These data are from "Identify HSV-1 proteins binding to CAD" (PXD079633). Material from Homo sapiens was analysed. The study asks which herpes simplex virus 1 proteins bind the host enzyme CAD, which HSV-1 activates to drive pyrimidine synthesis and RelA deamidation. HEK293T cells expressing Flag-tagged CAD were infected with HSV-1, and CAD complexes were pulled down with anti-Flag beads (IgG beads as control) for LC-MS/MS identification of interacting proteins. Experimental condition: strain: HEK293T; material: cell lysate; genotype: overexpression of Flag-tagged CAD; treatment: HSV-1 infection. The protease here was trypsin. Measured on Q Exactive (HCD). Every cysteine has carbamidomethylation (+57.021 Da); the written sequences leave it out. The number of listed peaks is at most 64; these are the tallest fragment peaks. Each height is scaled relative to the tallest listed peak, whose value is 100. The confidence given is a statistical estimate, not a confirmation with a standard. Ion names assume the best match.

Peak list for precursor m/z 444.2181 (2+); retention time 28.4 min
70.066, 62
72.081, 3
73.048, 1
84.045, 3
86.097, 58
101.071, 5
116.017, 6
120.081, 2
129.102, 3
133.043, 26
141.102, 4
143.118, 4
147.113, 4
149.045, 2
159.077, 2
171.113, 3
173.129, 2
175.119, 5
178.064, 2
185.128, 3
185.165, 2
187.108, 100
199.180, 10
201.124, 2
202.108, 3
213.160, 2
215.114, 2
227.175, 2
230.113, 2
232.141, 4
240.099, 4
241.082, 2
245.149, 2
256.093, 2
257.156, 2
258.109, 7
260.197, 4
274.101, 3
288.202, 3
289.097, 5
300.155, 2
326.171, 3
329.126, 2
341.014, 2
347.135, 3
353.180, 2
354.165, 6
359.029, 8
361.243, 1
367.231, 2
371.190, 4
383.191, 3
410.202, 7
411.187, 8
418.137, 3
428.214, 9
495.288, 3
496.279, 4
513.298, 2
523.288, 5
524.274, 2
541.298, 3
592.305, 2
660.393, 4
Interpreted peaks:
| m/z | ion |
|---|---|
| 187.108 | y2 |
| 347.135 | y3 |
| 258.109 | b2 |
| 371.190 | b3 |
| 428.214 | b4 |
| 541.298 | b5 |
| 329.126 | y3-H2O |
| 240.099 | b2-H2O |
| 241.082 | b2-NH3 |
| 353.180 | b3-H2O |
| 354.165 | b3-NH3 |
| 410.202 | b4-H2O |
| 411.187 | b4-NH3 |
| 523.288 | b5-H2O |
| 524.274 | b5-NH3 |
| 101.071 | a1 |
| 230.113 | a2 |
| 143.118 | int(LG-CO) |
| 171.113 | int(LG) |
| 300.155 | int(ELG) |
| 70.066 | Imm-P |
| 84.045 | Imm-E-H2O |
| 86.097 | Imm-L/I |
| 133.043 | Imm-C(cam) |
ID: QELGICPA
Probability: 95%
Competing matches: none close
PTMs: only the fixed ones
Elemental formula: C37H62N10O13S
Matched intensity: 73%
Backbone bonds with an ion: 5 of 7
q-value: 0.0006
Species: Homo sapiens
Peptide ends: one end was not made by the enzyme
Order not fixed by the main ion series: Q1-E2, P7-A8